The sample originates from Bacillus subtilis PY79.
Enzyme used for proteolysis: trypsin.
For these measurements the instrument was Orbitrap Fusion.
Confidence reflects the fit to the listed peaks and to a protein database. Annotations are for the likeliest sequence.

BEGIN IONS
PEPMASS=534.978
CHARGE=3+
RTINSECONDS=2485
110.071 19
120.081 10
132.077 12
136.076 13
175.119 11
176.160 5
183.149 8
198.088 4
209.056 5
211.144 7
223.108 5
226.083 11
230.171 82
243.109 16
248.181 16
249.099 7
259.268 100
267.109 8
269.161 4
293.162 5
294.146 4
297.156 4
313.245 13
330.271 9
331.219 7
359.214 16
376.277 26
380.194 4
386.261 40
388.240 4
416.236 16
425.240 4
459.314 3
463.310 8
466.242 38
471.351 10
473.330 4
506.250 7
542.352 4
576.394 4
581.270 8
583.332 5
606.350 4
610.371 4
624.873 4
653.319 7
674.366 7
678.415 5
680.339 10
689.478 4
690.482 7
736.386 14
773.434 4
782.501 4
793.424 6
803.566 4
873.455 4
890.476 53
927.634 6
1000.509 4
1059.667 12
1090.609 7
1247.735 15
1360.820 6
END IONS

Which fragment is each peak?
136.076 immonium Y, 175.119 y1, 226.083 b2-NH3, 230.171 intact tag, 243.109 b2, 425.240 PLVD internal, 466.242 y4, 581.270 y5, 680.339 y6, 793.424 y7, 873.455 y8-NH3, 890.476 y8, 1247.735 y9, 1360.820 y10

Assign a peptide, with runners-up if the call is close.
1. NQIK[TMT6plex]PLVDAGYR, 99%

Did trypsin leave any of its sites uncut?
Zero.

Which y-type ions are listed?
y1, y4, y5, y6, y7, y8, y9 and y10.

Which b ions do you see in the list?
b2.

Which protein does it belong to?
AB hydrolase superfamily protein YfhM (yfhM, O31581), residues 44 to 55.